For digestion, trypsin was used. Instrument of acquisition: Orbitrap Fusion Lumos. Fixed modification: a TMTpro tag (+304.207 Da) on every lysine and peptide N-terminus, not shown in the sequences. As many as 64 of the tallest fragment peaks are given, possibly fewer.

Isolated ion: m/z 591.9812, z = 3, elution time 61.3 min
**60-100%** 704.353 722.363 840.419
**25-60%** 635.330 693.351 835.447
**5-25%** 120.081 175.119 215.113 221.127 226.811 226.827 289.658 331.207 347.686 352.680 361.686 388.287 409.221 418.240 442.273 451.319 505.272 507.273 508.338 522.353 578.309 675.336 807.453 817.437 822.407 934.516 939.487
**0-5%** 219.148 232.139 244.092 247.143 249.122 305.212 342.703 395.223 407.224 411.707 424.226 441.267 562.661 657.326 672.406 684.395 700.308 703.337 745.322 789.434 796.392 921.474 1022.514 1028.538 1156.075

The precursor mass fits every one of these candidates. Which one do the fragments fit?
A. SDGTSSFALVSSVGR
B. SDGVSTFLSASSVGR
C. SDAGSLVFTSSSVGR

C
Matching the b and y ions to the spectrum gives 6 for A, 6 for B and 14 for C.

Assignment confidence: 99%
Fragment assignments: 175.12 y1, 232.14 y2, 331.21 y3, 418.24 y4, 505.27 y5, 693.35 y7, 840.42 y8, 939.49 y9, 507.27 b2, 578.31 b3, 635.33 b4, 722.36 b5, 835.45 b6, 934.52 b7, 215.11 y2-NH3, 675.34 y7-H2O, 822.41 y8-H2O, 411.71 y8-H2O 2+, 921.47 y9-H2O, 704.35 b5-H2O, 817.44 b6-H2O, 807.45 a6, 219.15 internal VF-CO, 221.13 internal FT-CO, 244.09 internal DAG, 247.14 internal VF, 249.12 internal FT, 120.08 imm F, 305.21 cleaved tag